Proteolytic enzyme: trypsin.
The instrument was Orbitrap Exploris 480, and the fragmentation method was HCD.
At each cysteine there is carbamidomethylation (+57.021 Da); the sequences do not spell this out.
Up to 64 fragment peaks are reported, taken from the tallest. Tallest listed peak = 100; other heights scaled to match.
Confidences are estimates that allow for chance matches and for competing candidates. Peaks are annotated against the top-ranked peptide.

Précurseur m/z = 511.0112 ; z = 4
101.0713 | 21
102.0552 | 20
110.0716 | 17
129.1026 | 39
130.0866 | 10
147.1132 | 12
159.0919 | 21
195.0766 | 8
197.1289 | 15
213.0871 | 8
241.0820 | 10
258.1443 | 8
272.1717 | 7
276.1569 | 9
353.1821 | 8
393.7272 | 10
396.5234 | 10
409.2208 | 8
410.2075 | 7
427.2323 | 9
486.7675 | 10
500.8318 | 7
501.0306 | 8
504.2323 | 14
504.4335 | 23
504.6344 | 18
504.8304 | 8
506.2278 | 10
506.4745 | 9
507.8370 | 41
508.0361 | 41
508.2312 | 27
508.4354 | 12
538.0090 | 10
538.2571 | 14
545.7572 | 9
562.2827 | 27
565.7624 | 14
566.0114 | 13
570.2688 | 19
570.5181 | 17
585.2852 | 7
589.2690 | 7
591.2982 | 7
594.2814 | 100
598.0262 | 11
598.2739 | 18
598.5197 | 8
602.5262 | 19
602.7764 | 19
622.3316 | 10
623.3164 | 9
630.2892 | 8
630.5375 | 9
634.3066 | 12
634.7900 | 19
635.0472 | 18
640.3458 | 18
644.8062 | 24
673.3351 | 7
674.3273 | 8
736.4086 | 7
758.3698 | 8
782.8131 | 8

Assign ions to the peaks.
mz,ion
147.1132,y1 +K
276.1569,y2 +E
673.3351,y5 +HIM(+15.99)
545.7572,y8²⁺ +CEK
594.2814,y9²⁺ +P
396.5234,y9³⁺
644.8062,y10²⁺ +T
758.3698,y12²⁺ +NL
427.2323,b4
640.3458,b6 +VN
129.1026,y1-H2O
130.0866,y1-NH3
258.1443,y2-H2O
562.2827,y9-CH4SO²⁺
353.1821,b3-NH3
409.2208,b4-H2O
410.2075,b4-NH3
622.3316,b6-H2O
623.3164,b6-NH3
736.4086,b7-NH3
101.0713,a1
102.0552,immonium E
110.0716,immonium H

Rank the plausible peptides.
  QLQGVNLTPCEKHIM(+15.99)EK: 0.99